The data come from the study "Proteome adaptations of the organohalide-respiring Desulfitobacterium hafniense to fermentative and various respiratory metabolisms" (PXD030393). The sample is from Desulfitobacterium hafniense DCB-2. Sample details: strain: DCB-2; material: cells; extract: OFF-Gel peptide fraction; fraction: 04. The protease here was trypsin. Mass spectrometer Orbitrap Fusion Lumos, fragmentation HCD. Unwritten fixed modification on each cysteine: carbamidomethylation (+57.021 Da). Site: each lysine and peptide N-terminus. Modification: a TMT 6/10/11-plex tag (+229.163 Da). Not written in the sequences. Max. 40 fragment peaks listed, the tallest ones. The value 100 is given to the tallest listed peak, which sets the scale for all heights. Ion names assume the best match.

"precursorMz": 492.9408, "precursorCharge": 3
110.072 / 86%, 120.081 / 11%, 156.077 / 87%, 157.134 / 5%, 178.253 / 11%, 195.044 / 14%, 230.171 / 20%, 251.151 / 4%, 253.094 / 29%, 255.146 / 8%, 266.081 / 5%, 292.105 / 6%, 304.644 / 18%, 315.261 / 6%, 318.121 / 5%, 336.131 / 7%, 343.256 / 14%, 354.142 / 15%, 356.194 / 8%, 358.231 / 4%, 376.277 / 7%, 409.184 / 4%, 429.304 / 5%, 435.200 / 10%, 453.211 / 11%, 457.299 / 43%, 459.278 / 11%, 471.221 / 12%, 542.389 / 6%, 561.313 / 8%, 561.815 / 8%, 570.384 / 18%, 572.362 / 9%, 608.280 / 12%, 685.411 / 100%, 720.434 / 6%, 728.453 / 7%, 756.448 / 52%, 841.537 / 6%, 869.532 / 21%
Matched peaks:
110.072: immonium H
156.077: y1
230.171: whole tag
251.151: internal IH
253.094: internal HD
255.146: y2
304.644: y5 2+
315.261: a1
336.131: internal HDT-H2O
343.256: b1
354.142: internal HDT
356.194: y3
429.304: a2
453.211: y4-H2O
457.299: b2
471.221: y4
542.389: a3
561.313: b8 2+
561.815: b8 2+ isotope
570.384: b3
608.280: y5
685.411: b4
728.453: a5
756.448: b5
841.537: a6
869.532: b6
Candidates, best first:
#1 LNLDAIHDTVH	near certain, 99%
Mods: only the fixed ones | Calculated monoisotopic mass: 1475.7935 Da | Precursor mass error: +4.8 ppm | Explained intensity: 85% | Cleavages seen: 10 of 10 | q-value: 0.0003 | Organism: Desulfitobacterium hafniense | Precursor neutral mass: 1475.801 Da